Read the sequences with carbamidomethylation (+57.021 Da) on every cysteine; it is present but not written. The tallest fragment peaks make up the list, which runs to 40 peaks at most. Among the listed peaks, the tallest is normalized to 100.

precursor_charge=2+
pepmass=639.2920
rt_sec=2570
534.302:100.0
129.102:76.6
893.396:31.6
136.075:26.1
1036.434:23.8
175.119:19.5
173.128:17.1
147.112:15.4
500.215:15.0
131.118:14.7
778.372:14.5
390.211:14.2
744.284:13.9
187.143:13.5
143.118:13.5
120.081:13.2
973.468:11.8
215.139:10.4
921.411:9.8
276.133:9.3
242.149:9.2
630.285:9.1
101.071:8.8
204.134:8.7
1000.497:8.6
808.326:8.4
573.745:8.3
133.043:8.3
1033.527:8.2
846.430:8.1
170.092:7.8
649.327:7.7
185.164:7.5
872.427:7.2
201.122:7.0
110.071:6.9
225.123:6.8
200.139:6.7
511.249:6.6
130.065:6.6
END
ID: IQDLCEEWGK (90%)
Formula: C55H84N14O19S; Calculated mass: 1276.5758 Da; Bonds covered: 7 of 9; Source protein: Kinesin-like protein 6 (LOC116289302, A0A6P8HHG7); Residues: 915-924; Measured neutral mass: 1276.569 Da; Order not shown by the fragments: I1-Q2
Assignments:
ion	m/z
Q immonium	101.071
y1-H2O	129.102
C(cam) immonium	133.043
y1	147.112
y2	204.134
b2-NH3	225.123
b2	242.149
y3	390.211
y9-H2O^2	573.745
b5	630.285
y6	808.326
y7	921.411
y8	1036.434

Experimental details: The origin of the sample is Actinia fragacea. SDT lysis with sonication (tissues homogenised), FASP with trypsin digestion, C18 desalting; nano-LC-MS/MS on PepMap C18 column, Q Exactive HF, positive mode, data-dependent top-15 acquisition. Conditions of this sample: material: nematocysts; extract: SDT buffer protein extract, trypsin digest. Protein cleavage by trypsin. Source instrument: Q Exactive HF.